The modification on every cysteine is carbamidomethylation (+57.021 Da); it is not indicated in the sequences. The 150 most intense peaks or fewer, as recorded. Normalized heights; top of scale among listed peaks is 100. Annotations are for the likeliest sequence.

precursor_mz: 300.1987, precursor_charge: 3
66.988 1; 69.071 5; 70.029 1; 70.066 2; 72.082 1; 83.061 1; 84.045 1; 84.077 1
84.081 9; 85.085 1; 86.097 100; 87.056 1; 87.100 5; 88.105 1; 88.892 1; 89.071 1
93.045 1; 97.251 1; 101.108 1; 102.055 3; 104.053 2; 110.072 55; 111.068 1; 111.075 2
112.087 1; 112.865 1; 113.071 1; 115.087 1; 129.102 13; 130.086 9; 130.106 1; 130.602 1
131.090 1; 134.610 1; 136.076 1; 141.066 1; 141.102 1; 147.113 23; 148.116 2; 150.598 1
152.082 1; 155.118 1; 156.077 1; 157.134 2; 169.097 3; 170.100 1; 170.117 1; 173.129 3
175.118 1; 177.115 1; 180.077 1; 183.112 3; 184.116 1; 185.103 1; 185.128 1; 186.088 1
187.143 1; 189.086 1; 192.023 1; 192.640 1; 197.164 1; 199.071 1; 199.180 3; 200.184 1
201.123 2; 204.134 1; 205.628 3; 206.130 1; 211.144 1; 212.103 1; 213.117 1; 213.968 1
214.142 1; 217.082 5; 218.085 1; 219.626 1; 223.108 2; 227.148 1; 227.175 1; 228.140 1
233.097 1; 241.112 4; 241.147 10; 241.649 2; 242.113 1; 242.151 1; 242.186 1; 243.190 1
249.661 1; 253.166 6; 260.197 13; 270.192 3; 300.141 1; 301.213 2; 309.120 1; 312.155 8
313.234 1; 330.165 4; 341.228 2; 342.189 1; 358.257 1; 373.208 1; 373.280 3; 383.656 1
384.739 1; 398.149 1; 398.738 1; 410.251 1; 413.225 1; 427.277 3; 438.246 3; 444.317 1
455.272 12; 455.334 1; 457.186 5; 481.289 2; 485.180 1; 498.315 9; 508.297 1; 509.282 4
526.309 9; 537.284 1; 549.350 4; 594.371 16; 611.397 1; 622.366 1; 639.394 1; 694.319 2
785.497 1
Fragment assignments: 147.113 is y1, 260.197 is y2, 130.602 is y2 2+, 373.280 is y3, 187.143 is y3 2+, 444.317 is y4, 785.497 is y7, 270.192 is b2, 341.228 is b3, 455.272 is b4, 228.140 is b4 2+, 526.309 is b5, 639.394 is b6, 129.102 is y1-H2O, 130.086 is y1-NH3, 242.186 is y2-H2O, 384.739 is y7-NH3 2+, 253.166 is b2-NH3, 438.246 is b4-NH3, 219.626 is b4-NH3 2+, 508.297 is b5-H2O, 509.282 is b5-NH3, 622.366 is b6-NH3, 313.234 is a3, 427.277 is a4, 498.315 is a5, 611.397 is a6, 157.134 is int AL-CO, 185.128 is int AL, 186.088 is int AN, 199.180 is int LI-CO, 227.175 is int LI, 342.189 is int RAN, 413.225 is int RANA, 84.081 is imm. K-NH3, 86.097 is imm. L/I, 87.056 is imm. N, 101.108 is imm. K, 112.087 is imm. R-NH3, 85.085 is imm. K-NH3 13C, 87.100 is imm. L/I 13C, 88.105 is imm. L/I 13C2, 130.106 is y1-H2O 13C, 131.090 is y1-NH3 13C, 148.116 is y1 13C, 200.184 is int LI-CO 13C, 243.190 is y2-H2O 13C
Suggested sequence: LRANALIK (99%)
Modified residues: none
Chemical formula: C40H75N13O10
Theoretical neutral mass: 897.5760 Da
Backbone bonds with an ion: 7 of 7
Residues whose order the peaks leave open: none

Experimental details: Enzyme used for proteolysis: trypsin. The instrument in this experiment was Q Exactive Plus.